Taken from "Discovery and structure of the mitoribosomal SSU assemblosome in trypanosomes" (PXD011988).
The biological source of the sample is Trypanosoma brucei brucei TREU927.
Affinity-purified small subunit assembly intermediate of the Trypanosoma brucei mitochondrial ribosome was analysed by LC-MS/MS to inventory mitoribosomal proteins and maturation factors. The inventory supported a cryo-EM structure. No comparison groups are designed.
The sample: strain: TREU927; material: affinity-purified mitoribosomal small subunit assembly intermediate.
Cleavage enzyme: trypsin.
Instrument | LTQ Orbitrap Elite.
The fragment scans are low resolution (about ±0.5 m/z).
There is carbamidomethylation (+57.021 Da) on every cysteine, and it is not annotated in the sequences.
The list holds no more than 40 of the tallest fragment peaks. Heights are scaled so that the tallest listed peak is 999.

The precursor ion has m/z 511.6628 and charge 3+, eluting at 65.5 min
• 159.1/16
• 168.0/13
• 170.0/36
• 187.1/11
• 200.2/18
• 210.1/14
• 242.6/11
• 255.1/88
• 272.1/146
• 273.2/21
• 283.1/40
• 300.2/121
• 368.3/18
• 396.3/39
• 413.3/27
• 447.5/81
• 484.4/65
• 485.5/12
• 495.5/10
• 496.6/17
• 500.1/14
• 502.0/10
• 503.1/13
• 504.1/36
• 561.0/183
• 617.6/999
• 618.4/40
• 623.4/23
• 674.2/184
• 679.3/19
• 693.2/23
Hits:
- WLLNLPALKPLVR 99%
Calculated mass: 1531.9603 Da
Precursor error: +4.1 ppm
Precursor neutral mass: 1531.967 Da
Identified fragments: a2 (272.1) | b2 (300.2) | b3 (413.3) | y8²⁺ (447.5) | y4 (484.4) | y4 isotope (485.5) | y9²⁺ (504.1) | y10²⁺ (561.0) | y11²⁺ (617.6) | b5-NH3 (623.4) | y12²⁺ (674.2)